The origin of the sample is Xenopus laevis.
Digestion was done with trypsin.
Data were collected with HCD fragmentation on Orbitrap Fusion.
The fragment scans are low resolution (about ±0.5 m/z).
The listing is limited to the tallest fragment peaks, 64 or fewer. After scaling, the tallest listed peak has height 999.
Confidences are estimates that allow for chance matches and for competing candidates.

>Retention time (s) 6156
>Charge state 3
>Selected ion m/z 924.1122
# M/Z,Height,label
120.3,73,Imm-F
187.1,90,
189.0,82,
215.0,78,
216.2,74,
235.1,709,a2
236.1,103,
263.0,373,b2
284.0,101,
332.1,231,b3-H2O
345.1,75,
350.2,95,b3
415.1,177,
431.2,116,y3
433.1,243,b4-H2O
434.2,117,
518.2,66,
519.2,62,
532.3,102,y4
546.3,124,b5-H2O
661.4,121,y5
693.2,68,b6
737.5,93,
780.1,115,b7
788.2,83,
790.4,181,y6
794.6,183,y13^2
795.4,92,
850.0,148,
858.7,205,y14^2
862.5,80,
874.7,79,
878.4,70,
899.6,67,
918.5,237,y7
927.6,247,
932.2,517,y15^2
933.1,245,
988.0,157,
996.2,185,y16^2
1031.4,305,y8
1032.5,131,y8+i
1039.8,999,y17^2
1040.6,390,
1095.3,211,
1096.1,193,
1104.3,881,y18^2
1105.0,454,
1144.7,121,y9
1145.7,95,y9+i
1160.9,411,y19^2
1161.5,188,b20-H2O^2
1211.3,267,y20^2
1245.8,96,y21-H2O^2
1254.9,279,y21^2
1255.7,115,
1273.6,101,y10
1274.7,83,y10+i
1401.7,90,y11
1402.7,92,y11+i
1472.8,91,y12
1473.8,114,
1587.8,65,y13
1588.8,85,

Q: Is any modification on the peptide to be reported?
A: None.

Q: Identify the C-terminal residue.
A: K = lysine.

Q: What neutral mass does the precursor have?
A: From (m/z − 1.00728) × 3 we get 2769.315 Da.

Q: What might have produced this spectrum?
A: DFSTLESQFQDAQELLQEETRQK
Est. probability: 0.99
Close rivals: -